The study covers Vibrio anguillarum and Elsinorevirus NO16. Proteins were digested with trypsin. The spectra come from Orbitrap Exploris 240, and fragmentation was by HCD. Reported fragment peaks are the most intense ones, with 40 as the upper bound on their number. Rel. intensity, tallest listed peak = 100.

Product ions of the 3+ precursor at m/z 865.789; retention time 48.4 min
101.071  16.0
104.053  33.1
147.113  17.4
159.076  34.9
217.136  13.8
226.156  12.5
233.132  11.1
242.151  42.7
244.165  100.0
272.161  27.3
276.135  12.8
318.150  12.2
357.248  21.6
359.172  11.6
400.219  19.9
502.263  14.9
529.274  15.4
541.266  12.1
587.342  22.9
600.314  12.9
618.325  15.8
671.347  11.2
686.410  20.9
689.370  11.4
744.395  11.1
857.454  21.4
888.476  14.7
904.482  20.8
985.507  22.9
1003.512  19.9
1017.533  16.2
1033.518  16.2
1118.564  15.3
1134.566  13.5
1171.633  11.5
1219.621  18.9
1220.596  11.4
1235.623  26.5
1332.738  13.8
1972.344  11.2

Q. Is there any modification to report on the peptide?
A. Yes (oxidation on M19).

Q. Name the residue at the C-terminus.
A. K (lysine).

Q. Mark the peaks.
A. 101.071 -> imm(Q); 104.053 -> imm(M); 147.113 -> y1; 159.076 -> b2; 226.156 -> y2-H2O; 242.151 -> internal LQ; 244.165 -> y2; 272.161 -> b3; 276.135 -> internal QF; 318.150 -> internal AM(ox)V; 357.248 -> y3; 400.219 -> b4; 529.274 -> b5-H2O; 587.342 -> y5; 600.314 -> b6-H2O; 618.325 -> b6; 671.347 -> b7-H2O; 686.410 -> y6; 689.370 -> b7; 857.454 -> b9-H2O; 904.482 -> y8; 985.507 -> b11-H2O; 1003.512 -> b11; 1033.518 -> y9; 1134.566 -> y10; 1235.623 -> y11

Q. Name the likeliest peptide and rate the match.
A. SALQFAASVAGLMITTEAM(ox)VTELPK, probability 85% / SALQFAASVAGLM(ox)ITTEAMVTELPK, probability 10%

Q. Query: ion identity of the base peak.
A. Peak at m/z 244.165, assigned y2: the last 2 residues (PK), charge 1+.